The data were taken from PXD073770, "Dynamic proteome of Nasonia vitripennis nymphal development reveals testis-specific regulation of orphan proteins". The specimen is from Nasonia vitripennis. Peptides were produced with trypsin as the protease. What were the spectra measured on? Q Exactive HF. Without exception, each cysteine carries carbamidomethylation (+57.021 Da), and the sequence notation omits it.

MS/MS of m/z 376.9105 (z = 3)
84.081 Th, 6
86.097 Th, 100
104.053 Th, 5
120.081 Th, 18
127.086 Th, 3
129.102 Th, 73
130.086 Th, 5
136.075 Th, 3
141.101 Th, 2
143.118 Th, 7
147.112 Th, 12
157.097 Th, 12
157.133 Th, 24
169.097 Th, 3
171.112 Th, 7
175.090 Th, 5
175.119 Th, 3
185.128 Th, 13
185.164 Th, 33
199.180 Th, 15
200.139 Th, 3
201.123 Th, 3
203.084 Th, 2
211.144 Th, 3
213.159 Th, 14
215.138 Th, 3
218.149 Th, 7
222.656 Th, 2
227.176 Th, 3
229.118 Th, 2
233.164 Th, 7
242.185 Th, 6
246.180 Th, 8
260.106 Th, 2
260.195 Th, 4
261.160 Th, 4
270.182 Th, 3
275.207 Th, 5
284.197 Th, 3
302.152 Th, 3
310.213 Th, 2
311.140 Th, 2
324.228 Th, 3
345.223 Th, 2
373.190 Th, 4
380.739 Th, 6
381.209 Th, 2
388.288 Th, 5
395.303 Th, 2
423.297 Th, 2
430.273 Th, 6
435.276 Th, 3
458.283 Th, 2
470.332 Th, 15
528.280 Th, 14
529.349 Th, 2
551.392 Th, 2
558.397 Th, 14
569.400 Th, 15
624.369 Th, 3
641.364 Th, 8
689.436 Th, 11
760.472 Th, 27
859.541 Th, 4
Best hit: GVIVAMGILKK
Confidence in the match: confident, 99%
Modified residues: none
Elemental formula: C52H97N13O12S
Bonds covered: 8 of 10
Peak identities:
mz,ion
84.081,immonium K-NH3
86.097,immonium L/I
104.053,immonium M
129.102,a2
130.086,y1-NH3
143.118,internal VA-CO
147.112,y1
157.097,b2
171.112,internal VA
175.090,internal AM-CO
185.164,internal VI-CO
199.180,internal IL-CO
203.084,internal AM
213.159,internal VI
227.176,internal IL
242.185,a3
260.106,internal AMG
270.182,b3
275.207,y2
284.197,internal IVA
302.152,internal VAM
345.223,y6 2+
373.190,internal AMGI
380.739,y7 2+
388.288,y3
430.273,y8 2+
558.397,y5
689.436,y6
760.472,y7
859.541,y8